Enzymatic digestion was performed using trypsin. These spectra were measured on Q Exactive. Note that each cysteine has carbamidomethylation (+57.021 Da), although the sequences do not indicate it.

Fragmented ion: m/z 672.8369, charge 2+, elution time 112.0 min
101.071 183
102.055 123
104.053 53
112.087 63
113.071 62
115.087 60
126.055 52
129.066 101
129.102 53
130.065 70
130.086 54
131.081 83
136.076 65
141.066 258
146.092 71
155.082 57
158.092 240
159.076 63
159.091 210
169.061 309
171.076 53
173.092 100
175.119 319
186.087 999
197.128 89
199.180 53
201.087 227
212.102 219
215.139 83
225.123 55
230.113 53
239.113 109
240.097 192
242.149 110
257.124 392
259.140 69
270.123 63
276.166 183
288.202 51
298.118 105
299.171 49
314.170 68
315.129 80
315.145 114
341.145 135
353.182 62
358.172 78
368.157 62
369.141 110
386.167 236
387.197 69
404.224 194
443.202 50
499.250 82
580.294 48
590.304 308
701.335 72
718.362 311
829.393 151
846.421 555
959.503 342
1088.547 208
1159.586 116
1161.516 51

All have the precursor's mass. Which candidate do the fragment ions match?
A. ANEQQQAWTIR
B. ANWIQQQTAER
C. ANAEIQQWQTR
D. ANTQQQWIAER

C. Series b and y, matched ions: 6 for A, 4 for B, 14 for C and 4 for D.

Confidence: very high
Explained peaks: y1+ +R at 175.119 | y2+ +T at 276.166 | y3+ +Q at 404.224 | y4+ +W at 590.304 | y5+ +Q at 718.362 | y6+ +Q at 846.421 | y7+ +I at 959.503 | y8+ +E at 1088.547 | y9+ +A at 1159.586 | y9++ at 580.294 | b2+ +AN at 186.087 | b3+ +A at 257.124 | b4+ +E at 386.167 | b5+ +I at 499.250 | y2-NH3+ at 259.140 | y3-NH3+ at 387.197 | y5-NH3+ at 701.335 | y6-NH3+ at 829.393 | b2-NH3+ at 169.061 | b3-H2O+ at 239.113 | b3-NH3+ at 240.097 | b4-H2O+ at 368.157 | b4-NH3+ at 369.141 | a2+ at 158.092 | a4+ at 358.172 | internal AE-CO at 173.092 | internal AE at 201.087 | internal QT-H2O at 212.102 | internal QT at 230.113 | internal IQ at 242.149 | internal AEI at 314.170 | internal NAE at 315.129 | internal QW at 315.145 | internal QQW at 443.202 | imm Q at 101.071 | imm E at 102.055 | imm R-NH3 at 112.087 | imm W at 159.091